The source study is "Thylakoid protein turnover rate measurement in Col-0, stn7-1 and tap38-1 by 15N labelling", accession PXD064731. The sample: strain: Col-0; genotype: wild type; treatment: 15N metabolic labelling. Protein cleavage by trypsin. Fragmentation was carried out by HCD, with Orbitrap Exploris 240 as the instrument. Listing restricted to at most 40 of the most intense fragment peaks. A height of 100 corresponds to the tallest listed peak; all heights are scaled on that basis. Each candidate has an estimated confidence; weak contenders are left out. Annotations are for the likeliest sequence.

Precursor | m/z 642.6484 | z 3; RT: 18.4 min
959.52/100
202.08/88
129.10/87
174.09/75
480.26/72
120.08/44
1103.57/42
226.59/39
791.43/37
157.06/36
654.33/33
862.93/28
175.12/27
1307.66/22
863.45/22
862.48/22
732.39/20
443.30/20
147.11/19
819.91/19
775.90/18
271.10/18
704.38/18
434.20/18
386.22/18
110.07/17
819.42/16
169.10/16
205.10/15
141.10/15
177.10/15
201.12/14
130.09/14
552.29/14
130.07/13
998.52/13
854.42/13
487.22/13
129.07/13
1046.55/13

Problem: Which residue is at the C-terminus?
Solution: K (lysine).

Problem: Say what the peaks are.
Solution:
ion	m/z
y1	147.11
y4	443.30
y8	791.43
y9	862.48
y10	959.52
y10++	480.26
y11	1046.55
y12	1103.57
y12++	552.29
y14	1307.66
y14++	654.33
y16++	732.39
y17++	775.90
y18++	819.42
y19++	862.93
b2	202.08
y1-H2O	129.10
y1-NH3	130.09
y19-NH3++	854.42
b3-H2O	271.10
a2	174.09
int(PA-CO)	141.10
int(PA)	169.10
int(GF-CO)	177.10
int(GF)	205.10
imm. F	120.08

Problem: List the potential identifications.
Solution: NSSSSGVGFGSPASSSSPAKK
Conf.: very high, 99%

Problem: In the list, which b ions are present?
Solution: b2.

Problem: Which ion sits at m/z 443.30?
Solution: The peak at m/z 443.30 is the ion y4, which here means the last 4 residues (PAKK), charge 1+.

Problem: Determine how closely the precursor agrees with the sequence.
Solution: Against the calculated m/z of 642.6448, the error is +5.6 ppm.